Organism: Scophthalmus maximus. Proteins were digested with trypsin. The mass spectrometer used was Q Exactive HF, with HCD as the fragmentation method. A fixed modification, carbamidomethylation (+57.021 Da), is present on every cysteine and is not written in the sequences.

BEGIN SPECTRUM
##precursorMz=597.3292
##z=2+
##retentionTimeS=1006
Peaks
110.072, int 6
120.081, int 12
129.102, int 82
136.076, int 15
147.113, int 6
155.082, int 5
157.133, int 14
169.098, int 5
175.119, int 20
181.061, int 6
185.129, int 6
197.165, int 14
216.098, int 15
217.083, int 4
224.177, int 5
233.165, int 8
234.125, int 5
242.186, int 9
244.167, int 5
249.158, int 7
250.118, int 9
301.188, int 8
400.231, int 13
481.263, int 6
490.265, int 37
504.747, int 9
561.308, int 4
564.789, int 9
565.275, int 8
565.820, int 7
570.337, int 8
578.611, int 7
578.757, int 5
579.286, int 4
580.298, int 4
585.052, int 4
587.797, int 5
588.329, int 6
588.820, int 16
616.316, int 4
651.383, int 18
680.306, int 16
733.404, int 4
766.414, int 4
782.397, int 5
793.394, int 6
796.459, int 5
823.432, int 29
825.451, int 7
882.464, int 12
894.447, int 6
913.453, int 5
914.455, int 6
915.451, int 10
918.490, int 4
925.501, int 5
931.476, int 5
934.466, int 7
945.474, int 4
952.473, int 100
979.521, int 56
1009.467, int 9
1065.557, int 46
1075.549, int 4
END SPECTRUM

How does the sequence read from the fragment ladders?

Taking the precursor at m/z 597.3292 with its charge of 2+, we get a neutral mass of 1192.644 Da.

The y ions, taken from the C-terminus, build up from water plus a proton (19.018):
y1 175.119: +156.101 = R
y(n) 651.383: +476.264 = an unresolved gap
y(n) 766.414: +115.031 = D
y(n) 823.432: +57.018 = G
y(n) 952.473: +129.041 = E
y(n) 1065.557: +113.084 = L/I
Spacing between the final y ion and MH+: 128.09 = K

So far the sequence reads KLEGD[476.264 Da]R, with masses in place of the unread parts. I and L are not distinguished.

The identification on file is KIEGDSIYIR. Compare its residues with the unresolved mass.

476.264: SIYI, 476.263 by calculation
Calculated mass 1192.645 Da; observed 1192.644 Da.

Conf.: almost certain
Explained peaks: 175.12 (y(1)) | 651.38 (y(5)) | 766.41 (y(6)) | 823.43 (y(7)) | 952.47 (y(8)) | 1065.56 (y(9)) | 242.19 (b(2)) | 934.47 (y(8)-H2O) | 224.18 (b(2)-H2O) | 588.33 (precursor-H2O^2+) | 588.82 (precursor-NH3^2+) | 136.08 (Y immonium)